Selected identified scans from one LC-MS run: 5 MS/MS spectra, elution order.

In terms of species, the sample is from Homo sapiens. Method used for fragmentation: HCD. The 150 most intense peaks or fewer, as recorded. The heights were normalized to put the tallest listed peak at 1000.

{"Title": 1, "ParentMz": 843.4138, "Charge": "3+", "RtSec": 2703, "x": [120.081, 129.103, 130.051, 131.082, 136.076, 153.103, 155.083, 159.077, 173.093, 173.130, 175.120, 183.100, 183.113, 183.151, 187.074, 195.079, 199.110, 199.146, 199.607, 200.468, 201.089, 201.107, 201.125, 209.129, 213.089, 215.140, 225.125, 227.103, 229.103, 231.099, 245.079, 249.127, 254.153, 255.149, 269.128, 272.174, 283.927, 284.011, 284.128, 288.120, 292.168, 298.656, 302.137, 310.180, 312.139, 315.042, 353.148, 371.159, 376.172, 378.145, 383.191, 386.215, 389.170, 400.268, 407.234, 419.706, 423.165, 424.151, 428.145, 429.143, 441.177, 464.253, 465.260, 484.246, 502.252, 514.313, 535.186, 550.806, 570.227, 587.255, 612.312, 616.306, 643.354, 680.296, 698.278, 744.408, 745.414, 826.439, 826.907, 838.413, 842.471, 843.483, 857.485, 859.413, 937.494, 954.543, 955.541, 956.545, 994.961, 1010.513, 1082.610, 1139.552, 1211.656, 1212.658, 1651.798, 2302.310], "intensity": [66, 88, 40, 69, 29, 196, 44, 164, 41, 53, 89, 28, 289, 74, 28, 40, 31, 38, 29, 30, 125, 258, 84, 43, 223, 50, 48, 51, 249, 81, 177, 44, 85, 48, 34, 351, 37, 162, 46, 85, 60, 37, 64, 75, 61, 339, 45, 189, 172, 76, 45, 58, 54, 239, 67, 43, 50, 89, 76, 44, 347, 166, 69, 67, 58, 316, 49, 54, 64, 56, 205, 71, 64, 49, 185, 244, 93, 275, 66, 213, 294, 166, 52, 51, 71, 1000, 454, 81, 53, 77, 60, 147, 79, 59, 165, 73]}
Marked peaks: 400.268 [y3 +PRK], 514.313 [y4 +N], 643.354 [y5 +E], 744.408 [y6 +T], 857.485 [y7 +L], 954.543 [y8 +P], 1082.610 [y9 +Q], 1211.656 [y10 +E], 1651.798 [y15], 201.125 [b2 +LS], 502.252 [b5 +AET], 129.103 [y1-18], 937.494 [y8-17], 183.113 [b2-18], 254.153 [b3-18], 383.191 [b4-18], 484.246 [b5-18], 859.413 [b8-18], 173.130 [a2], 269.128 [PGN internal], 284.128 [AET-18 internal], 288.120 [SAE internal], 302.137 [AET internal], 376.172 [PMF internal], 389.170 [SAET internal], 441.177 [PGNGD internal], 120.081 [imm F], 745.414 [y6 isotope], 955.541 [y8 isotope], 956.545 [y8 2nd isotope], 1212.658 [y10 isotope]
Ranking:
1. LSAETPMFPGNGDEQPLTENPRK - 99%
Mods: none; Precursor mass error: +7.2 ppm; Explained intensity: 42%

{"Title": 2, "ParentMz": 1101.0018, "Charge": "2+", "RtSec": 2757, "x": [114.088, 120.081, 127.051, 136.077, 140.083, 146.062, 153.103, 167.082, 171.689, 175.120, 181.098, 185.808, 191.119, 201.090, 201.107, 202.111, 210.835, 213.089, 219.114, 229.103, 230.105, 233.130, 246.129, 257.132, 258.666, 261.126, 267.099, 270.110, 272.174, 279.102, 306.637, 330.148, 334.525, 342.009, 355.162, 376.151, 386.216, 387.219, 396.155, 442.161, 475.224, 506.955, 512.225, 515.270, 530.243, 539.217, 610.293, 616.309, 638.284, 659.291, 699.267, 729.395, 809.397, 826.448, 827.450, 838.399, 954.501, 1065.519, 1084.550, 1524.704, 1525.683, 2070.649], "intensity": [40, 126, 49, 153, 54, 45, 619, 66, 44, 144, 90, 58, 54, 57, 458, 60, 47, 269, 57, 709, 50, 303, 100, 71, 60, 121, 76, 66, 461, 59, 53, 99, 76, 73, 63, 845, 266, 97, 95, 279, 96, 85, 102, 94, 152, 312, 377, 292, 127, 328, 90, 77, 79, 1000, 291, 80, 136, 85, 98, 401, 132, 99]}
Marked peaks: 175.120 [y1 +R], 272.174 [y2 +P], 386.216 [y3 +N], 616.309 [y5 +TE], 729.395 [y6 +L], 826.448 [y7 +P], 954.501 [y8 +Q], 1524.704 [y14], 201.090 [b2 +AE], 512.225 [b5-18], 659.291 [b6-18], 270.110 [PGN[+0.9840] internal], 330.148 [TPM internal], 355.162 [EQP internal], 442.161 [PGN[+0.9840]GD internal], 530.243 [PMFPG internal], 120.081 [imm F], 387.219 [y3 isotope], 827.450 [y7 isotope]
Ranking:
1. AETPMFPGN[+0.9840]GDEQPLTENPR - 85%
Mods: deamidation on N9; Precursor mass error: +6.7 ppm; Explained intensity: 40%

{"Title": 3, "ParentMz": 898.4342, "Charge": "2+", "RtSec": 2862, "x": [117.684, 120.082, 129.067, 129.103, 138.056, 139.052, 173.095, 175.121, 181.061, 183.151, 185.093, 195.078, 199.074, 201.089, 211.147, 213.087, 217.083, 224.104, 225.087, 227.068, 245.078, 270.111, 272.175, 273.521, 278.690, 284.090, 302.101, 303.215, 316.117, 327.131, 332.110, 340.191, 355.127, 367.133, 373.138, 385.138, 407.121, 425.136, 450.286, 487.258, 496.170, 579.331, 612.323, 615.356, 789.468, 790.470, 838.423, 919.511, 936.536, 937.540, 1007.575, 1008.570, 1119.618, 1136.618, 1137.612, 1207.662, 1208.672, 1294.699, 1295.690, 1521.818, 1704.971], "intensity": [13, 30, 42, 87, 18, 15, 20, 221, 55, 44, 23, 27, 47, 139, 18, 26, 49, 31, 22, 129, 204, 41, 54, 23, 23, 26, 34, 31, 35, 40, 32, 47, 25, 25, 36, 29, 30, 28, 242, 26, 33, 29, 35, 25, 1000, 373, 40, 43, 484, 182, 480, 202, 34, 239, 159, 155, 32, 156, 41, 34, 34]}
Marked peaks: 175.121 [y1 +R], 303.215 [y2 +K], 450.286 [y3 +F], 579.331 [y4 +E], 789.468 [y6 +PL], 936.536 [y7 +F], 1007.575 [y8 +A], 1136.618 [y9 +E], 1207.662 [y10 +A], 1294.699 [y11 +S], 129.067 [b2 +GA], 373.138 [b4 +ED], 919.511 [y7-17], 355.127 [b4-18], 173.095 [AE-28 internal], 183.151 [PL-28 internal], 199.074 [ES-18 internal], 201.089 [AE internal], 211.147 [PL internal], 217.083 [ES internal], 227.068 [ED-18 internal], 245.078 [ED internal], 316.117 [AED internal], 332.110 [DES internal], 340.191 [PLE internal], 487.258 [FPLE internal], 615.356 [PLEFK internal], 120.082 [imm F], 790.470 [y6 isotope], 937.540 [y7 isotope], 1008.570 [y8 isotope], 1137.612 [y9 isotope], 1208.672 [y10 isotope]
Ranking:
1. GAEDESAEAFPLEFKR - 99%
Mods: none; Precursor mass error: +6.3 ppm; Explained intensity: 84%

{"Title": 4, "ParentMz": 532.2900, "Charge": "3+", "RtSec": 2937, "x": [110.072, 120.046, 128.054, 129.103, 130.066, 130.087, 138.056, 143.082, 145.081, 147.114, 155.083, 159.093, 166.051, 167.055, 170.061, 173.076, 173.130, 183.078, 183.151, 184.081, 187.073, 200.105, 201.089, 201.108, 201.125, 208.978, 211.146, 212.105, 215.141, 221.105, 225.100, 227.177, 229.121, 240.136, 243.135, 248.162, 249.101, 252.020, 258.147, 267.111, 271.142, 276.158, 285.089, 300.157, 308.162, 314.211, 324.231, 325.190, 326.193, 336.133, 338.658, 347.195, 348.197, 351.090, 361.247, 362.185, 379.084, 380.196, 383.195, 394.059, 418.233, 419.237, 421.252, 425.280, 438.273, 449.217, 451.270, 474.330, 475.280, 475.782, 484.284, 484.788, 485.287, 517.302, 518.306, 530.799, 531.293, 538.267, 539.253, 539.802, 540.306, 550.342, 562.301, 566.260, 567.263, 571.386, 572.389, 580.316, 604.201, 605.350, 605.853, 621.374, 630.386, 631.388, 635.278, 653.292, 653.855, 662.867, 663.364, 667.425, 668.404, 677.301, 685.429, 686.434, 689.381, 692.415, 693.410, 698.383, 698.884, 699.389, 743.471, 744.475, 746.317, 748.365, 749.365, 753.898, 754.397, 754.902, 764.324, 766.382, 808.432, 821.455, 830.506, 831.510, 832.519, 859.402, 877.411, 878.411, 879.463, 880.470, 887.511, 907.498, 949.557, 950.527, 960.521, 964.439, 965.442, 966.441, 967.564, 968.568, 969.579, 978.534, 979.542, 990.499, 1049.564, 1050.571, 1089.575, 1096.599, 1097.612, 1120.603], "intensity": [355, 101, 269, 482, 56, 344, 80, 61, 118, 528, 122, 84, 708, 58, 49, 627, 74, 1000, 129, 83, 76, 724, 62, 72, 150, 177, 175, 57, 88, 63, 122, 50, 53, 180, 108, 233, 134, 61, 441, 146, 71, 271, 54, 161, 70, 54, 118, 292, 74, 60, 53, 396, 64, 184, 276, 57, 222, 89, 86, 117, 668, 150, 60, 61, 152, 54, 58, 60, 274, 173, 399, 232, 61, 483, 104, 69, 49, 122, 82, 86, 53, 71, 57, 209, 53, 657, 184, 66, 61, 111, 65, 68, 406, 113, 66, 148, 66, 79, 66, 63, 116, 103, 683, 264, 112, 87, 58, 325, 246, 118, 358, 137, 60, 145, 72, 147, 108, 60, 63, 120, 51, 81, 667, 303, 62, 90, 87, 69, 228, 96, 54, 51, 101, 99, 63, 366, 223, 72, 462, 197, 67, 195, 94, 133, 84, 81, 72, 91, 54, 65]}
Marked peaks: 147.114 [y1 +K], 276.158 [y2 +E], 347.195 [y3 +A], 418.233 [y4 +A], 517.302 [y5 +V], 630.386 [y6 +L], 743.471 [y7 +L], 830.506 [y8 +S], 967.564 [y9 +H], 484.284 [y9(2+)], 1096.599 [y10 +E], 605.350 [y11(2+) +L], 662.867 [y12(2+) +D], 698.383 [y13(2+) +A], 200.105 [b2 +AQ], 271.142 [b3 +A], 129.103 [y1-18], 130.087 [y1-17], 258.147 [y2-18], 949.557 [y9-18], 475.280 [y9-18(2+)], 539.802 [y10-18(2+)], 653.855 [y12-18(2+)], 689.381 [y13-18(2+)], 753.898 [y14-17(2+)], 183.078 [b2-17], 580.316 [b11-18(2+)], 143.082 [AA internal], 173.130 [SL-28 internal], 187.073 [AD internal], 201.089 [AE internal], 201.125 [SL internal], 215.141 [LE-28 internal], 225.100 [HS internal], 227.177 [LL internal], 229.121 [DL internal], 243.135 [LE internal], 249.101 [EH-18 internal], 267.111 [EH internal], 300.157 [ADL internal], 314.211 [SLL internal], 362.185 [LEH-18 internal], 380.196 [LEH internal], 451.270 [HSLL internal], 110.072 [imm H], 184.081 [b2-17 isotope], 201.108 [b2 isotope], 348.197 [y3 isotope], 419.237 [y4 isotope], 475.782 [y9-18(2+) isotope], 484.788 [y9(2+) isotope], 485.287 [y9(2+) 2nd isotope], 518.306 [y5 isotope], 540.306 [y10-18(2+) isotope], 605.853 [y11(2+) isotope], 631.388 [y6 isotope], 663.364 [y12(2+) isotope], 698.884 [y13(2+) isotope], 699.389 [y13(2+) 2nd isotope], 744.475 [y7 isotope], 754.397 [y14-17(2+) isotope], 754.902 [y14-17(2+) 2nd isotope], 831.510 [y8 isotope], 832.519 [y8 2nd isotope], 968.568 [y9 isotope], 969.579 [y9 2nd isotope]
Ranking:
1. AQADLEHSLLVAAEK - 99%
Mods: none; Precursor mass error: +7.5 ppm; Explained intensity: 54%

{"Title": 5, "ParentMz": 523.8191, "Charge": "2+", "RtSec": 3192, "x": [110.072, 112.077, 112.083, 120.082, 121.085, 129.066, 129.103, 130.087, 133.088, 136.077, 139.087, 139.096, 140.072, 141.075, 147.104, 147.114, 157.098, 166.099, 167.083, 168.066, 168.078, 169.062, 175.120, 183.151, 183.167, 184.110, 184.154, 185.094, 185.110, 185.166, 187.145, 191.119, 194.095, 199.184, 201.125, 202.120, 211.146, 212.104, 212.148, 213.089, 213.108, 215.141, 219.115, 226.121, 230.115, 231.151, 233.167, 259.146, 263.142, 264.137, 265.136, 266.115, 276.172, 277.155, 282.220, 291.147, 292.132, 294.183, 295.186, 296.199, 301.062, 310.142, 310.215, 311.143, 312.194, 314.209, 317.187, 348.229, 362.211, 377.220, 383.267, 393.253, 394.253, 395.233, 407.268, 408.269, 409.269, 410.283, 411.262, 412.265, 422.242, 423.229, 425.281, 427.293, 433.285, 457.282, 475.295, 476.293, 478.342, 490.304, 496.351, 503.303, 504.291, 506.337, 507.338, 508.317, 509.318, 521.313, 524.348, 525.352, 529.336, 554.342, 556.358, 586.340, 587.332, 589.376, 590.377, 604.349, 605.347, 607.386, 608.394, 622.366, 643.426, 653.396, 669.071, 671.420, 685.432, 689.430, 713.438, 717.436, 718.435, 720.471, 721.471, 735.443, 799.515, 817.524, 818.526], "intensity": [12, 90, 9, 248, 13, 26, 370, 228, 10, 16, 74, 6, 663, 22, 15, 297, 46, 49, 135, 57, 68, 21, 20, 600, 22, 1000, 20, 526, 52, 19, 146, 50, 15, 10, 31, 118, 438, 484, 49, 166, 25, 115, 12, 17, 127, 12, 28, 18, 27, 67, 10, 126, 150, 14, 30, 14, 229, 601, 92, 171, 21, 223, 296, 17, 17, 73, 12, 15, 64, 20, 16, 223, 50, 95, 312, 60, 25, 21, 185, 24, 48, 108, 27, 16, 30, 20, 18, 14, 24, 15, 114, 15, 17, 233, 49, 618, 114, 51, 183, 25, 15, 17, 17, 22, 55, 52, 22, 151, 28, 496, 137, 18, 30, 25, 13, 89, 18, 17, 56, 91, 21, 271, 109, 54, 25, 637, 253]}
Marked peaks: 147.114 [y1 +K], 294.183 [y2 +F], 407.268 [y3 +L], 508.317 [y4 +T], 607.386 [y5 +V], 720.471 [y6 +L], 817.524 [y7 +P], 230.115 [b2 +QT], 129.103 [y1-18], 130.087 [y1-17], 276.172 [y2-18], 277.155 [y2-17], 490.304 [y4-18], 589.376 [y5-18], 799.515 [y7-18], 212.104 [b2-18], 213.089 [b2-17], 310.142 [b3-17], 422.242 [b4-18], 423.229 [b4-17], 521.313 [b5-18], 622.366 [b6-18], 735.443 [b7-18], 202.120 [a2], 183.151 [PL-28 internal], 187.145 [TL-28 internal], 201.125 [VT internal], 211.146 [PL internal], 215.141 [TL internal], 296.199 [LVT-18 internal], 310.215 [PLV internal], 312.194 [TPL internal], 314.209 [LVT internal], 362.211 [TLF internal], 411.262 [TPLV internal], 427.293 [LVTL internal], 524.348 [PLVTL internal], 671.420 [PLVTLF internal], 120.082 [imm F], 121.085 [imm F isotope], 184.154 [PL-28 internal isotope], 212.148 [PL internal isotope], 213.108 [b2-18 isotope], 295.186 [y2 isotope], 311.143 [b3-17 isotope], 408.269 [y3 isotope], 409.269 [y3 2nd isotope], 412.265 [TPLV internal isotope], 509.318 [y4 isotope], 525.352 [PLVTL internal isotope], 590.377 [y5-18 isotope], 608.394 [y5 isotope], 721.471 [y6 isotope], 818.526 [y7 isotope]
Ranking:
1. QTPLVTLFK - 99%
Mods: none; Precursor mass error: +6.2 ppm; Explained intensity: 64%